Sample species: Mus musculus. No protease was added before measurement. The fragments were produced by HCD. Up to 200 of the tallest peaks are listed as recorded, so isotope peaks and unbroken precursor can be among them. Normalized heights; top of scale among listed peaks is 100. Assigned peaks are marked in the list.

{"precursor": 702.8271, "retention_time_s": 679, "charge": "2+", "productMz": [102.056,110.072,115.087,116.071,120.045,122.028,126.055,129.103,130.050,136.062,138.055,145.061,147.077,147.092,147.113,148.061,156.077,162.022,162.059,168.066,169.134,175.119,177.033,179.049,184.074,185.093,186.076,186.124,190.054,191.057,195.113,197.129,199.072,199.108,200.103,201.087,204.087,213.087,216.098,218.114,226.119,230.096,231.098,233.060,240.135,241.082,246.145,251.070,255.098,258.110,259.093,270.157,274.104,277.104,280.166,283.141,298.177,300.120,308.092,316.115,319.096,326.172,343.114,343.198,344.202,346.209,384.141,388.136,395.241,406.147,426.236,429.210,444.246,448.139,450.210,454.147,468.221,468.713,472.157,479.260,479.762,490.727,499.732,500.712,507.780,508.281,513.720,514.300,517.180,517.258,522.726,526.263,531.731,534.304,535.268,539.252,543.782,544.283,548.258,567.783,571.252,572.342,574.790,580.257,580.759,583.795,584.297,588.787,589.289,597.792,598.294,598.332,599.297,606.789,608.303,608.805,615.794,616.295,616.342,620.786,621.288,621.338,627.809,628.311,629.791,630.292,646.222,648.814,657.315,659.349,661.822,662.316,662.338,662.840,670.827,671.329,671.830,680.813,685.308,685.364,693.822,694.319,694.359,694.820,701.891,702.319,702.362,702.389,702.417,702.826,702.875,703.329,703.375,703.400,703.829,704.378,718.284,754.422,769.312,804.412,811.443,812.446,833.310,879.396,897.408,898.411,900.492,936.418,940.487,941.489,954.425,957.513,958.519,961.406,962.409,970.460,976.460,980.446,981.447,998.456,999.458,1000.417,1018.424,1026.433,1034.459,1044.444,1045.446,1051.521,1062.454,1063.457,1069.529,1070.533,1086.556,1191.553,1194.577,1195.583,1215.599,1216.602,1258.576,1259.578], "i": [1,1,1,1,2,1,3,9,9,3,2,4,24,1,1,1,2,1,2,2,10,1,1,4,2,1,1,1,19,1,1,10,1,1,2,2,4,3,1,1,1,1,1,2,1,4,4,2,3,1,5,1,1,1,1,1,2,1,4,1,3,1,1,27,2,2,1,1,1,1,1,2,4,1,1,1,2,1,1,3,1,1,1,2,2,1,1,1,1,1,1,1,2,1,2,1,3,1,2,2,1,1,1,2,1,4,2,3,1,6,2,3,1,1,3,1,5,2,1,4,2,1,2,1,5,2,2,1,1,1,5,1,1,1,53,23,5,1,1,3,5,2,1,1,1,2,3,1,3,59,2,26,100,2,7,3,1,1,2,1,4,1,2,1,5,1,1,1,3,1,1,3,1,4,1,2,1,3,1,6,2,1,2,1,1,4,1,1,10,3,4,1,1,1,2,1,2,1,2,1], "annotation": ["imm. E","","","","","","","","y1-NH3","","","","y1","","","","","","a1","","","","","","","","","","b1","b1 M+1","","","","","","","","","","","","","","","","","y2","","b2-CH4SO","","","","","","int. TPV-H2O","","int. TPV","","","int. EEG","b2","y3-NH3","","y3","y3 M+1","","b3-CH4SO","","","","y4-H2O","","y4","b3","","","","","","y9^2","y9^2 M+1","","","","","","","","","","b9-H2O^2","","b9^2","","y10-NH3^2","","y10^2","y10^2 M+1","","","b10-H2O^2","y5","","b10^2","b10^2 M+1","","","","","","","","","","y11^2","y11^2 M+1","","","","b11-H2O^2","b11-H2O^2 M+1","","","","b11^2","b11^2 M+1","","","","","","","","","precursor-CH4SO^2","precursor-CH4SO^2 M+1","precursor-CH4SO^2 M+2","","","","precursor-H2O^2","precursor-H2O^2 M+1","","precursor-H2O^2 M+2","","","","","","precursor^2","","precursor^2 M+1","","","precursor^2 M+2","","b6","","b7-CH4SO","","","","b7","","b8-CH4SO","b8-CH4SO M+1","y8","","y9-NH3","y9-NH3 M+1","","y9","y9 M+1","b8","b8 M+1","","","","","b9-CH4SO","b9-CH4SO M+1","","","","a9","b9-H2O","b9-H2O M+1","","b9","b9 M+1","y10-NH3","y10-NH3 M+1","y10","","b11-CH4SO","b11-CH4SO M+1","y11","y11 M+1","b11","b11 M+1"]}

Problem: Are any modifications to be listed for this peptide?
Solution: Yes. On the peptide: acetylation on the N-terminus and oxidation on M1.

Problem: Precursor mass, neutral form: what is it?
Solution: 1403.640 Da [(m/z − 1.00728) × 2].

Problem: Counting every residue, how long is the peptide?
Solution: Length: 12 residues.

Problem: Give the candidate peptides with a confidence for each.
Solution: (+42.01)-M(+15.99)EEGGRDKTPVQ
Confidence: firm

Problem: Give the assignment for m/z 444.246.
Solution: m/z: 444.246 | Ion: y4 | Description: the last 4 residues (TPVQ), charge 1+